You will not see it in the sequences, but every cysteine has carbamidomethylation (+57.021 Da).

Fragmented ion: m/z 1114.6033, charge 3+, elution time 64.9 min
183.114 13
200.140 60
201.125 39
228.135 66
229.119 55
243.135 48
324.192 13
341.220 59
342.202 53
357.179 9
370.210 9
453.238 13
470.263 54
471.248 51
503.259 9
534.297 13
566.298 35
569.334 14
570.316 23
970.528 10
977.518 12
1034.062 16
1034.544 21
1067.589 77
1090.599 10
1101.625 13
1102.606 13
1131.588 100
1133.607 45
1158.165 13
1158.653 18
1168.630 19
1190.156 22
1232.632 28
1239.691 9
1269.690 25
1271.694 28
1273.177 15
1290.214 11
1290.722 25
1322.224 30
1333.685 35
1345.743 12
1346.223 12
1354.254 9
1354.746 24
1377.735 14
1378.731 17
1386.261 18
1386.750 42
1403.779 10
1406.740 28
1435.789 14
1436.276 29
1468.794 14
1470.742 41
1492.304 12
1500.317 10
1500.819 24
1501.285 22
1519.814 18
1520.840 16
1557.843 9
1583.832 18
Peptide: NLLEVQ(deam)TYISILQQIIHTTPPASIVTSGM(ox)R at M+1 - favoured / N(deam)LLEVQTYISILQQIIHTTPPASIVTSGM(ox)R at M+1 - outside chance
Neutral mass: 3340.788 Da (M+1 peak)
Fragment assignments for the first candidate:
183.114 13 internal IS-H2O
200.140 60 a2
201.125 39 internal IS
228.135 66 b2
229.119 55 internal EV
243.135 48 internal LE
324.192 13 b3-NH3
341.220 59 b3
342.202 53 internal LEV
357.179 9 none
370.210 9 internal LQQ
453.238 13 b4-NH3
470.263 54 b4
471.248 51 internal LEVQ(deam)
503.259 9 y5-CH4SO
534.297 13 y11-CH4SO++
566.298 35 y11++
569.334 14 b5
570.316 23 none
970.528 10 none
977.518 12 none
1034.062 16 none
1034.544 21 y10
1067.589 77 y11-CH4SO
1090.599 10 none
1101.625 13 none
1102.606 13 none
1131.588 100 y11
1133.607 45 none
1158.165 13 y22-CH4SO++
1158.653 18 none
1168.630 19 y12-CH4SO
1190.156 22 y22++
1232.632 28 y12
1239.691 9 y23-CH4SO++
1269.690 25 y13-CH4SO
1271.694 28 y23++
1273.177 15 b23-NH3++
1290.214 11 y24-CH4SO++
1290.722 25 y24-CH4SO++ M+1
1322.224 30 y24++
1333.685 35 y13
1345.743 12 none
1346.223 12 none
1354.254 9 none
1354.746 24 y25-CH4SO++
1377.735 14 y25-H2O++
1378.731 17 none
1386.261 18 none
1386.750 42 y25++
1403.779 10 none
1406.740 28 y14-CH4SO
1435.789 14 none
1436.276 29 y26++
1468.794 14 none
1470.742 41 y14
1492.304 12 none
1500.317 10 none
1500.819 24 none
1501.285 22 none
1519.814 18 none
1520.840 16 none
1557.843 9 none
1583.832 18 y15

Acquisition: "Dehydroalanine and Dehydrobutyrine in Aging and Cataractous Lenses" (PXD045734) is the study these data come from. The sample originates from Homo sapiens. Recorded for this sample: material: lens fiber cells; extract: urea-insoluble fraction; lens region: inner nucleus. The protein sample was treated with trypsin for digestion. Precursors were fragmented using HCD; instrument: Q Exactive.